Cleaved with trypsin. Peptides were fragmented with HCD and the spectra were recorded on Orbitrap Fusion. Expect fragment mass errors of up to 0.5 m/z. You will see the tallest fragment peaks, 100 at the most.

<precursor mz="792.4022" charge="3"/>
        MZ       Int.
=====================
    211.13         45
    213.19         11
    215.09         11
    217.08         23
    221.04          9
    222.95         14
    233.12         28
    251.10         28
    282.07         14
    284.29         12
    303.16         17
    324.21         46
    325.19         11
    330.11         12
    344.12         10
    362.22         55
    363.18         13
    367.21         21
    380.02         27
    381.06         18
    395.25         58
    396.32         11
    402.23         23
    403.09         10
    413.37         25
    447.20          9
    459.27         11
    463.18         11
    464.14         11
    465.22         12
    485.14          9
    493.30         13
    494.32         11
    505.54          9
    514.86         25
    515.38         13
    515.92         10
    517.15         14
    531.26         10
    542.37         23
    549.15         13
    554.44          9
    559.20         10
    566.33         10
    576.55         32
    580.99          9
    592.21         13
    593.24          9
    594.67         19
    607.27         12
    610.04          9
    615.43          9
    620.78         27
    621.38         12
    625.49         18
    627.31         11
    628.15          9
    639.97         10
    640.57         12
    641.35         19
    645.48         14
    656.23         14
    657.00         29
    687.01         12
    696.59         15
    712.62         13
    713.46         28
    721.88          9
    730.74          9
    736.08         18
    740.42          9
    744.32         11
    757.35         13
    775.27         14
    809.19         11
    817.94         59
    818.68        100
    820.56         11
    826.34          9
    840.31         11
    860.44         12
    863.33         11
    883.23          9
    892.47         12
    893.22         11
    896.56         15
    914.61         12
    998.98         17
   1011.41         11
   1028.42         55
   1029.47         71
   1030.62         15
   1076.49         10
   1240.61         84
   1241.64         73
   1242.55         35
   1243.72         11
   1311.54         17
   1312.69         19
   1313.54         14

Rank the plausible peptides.
YSEITFPILAPDPATNKDVHF
Assignment confidence: 0.99

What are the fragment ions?
303.16 → y2
402.23 → y3
517.15 → y4
645.48 → y5
860.44 → y7
1028.42 → y9
514.86 → y9^2
1240.61 → y11
620.78 → y11^2
1311.54 → y12
656.23 → y12^2
817.94 → y15^2
251.10 → b2
493.30 → b4
627.31 → y5-18
233.12 → b2-18
465.22 → a4
1241.64 → y11 M+1

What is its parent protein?
Cytochrome f (petA, P56771), residues 158 to 178; number of other genes with the same peptide: 1.